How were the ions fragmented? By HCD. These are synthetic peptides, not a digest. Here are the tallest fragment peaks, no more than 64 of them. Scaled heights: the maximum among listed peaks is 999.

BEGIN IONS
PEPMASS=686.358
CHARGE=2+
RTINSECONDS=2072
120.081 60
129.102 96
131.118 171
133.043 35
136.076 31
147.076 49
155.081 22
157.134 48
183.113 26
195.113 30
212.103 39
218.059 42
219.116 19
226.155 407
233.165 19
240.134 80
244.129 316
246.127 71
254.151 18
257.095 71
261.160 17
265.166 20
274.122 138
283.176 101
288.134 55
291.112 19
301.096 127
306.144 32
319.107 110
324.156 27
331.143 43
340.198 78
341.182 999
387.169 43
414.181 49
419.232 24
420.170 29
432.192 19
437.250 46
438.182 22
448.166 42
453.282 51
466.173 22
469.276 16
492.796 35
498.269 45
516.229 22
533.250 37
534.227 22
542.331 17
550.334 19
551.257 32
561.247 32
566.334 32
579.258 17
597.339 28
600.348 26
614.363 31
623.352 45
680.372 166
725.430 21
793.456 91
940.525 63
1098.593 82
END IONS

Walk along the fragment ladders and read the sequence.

For the precursor at m/z 686.358 in charge state 2+, the neutral mass is 1370.701 Da.

Here is the y series, read from the C-terminus and starting from water plus a proton (19.018):
y1 147.076: +128.058 = Q
y2 244.129: +97.053 = P
y3 341.182: +97.053 = P
y4 469.276: +128.094 = K
y5 566.334: +97.058 = P
y6 623.352: +57.018 = G
y7 680.372: +57.020 = G
y8 793.456: +113.084 = L/I
y9 940.525: +147.069 = F
y11 1098.593: +158.068 = a gap that may be A + S, or G + T (this step gives no order)
Interval from the last y ion to the full peptide (MH+): 273.12 = a gap that may be C(+57.02) + L/I, or S + W (this step gives no order)

b-ion ladder, read starting at the N-terminus, from a single proton (1.007):
b2 274.122: +273.115 = a gap that may be C(+57.02) + L/I, or S + W (this step gives no order)
b3 331.143: +57.021 = G
b4 432.192: +101.049 = T
b5 579.258: +147.066 = F

Sequence with mass gaps: <gap 273.115>GTFLGGPKPPQ. L stands for leucine or isoleucine, which have the same mass.

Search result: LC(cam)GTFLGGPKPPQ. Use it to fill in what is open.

273.115 = LC(cam) (calculated 273.115)
Calculated mass 1370.702 Da; observed 1370.701 Da.

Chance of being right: 99%
Marked peaks:
* 120.081 = imm F
* 133.043 = imm C(cam)
* 147.076 = y1
* 155.081 = internal GP
* 195.113 = internal PP
* 212.103 = internal GGP
* 218.059 = internal C(cam)G
* 226.155 = internal PK
* 233.165 = internal FL-28
* 244.129 = y2
* 246.127 = a2
* 261.160 = internal FL
* 274.122 = b2
* 283.176 = internal GPK
* 288.134 = internal GTF-18
* 301.096 = internal C(cam)GT-18
* 306.144 = internal GTF
* 319.107 = internal C(cam)GT
* 324.156 = y3-17
* 331.143 = b3
* 340.198 = internal GGPK
* 341.182 = y3
* 414.181 = b4-18
* 419.232 = internal GTFL
* 432.192 = b4
* 466.173 = internal C(cam)GTF
* 469.276 = y4
* 561.247 = b5-18
* 566.334 = y5
* 579.258 = b5
* 623.352 = y6
* 680.372 = y7
* 793.456 = y8
* 940.525 = y9
* 1098.593 = y11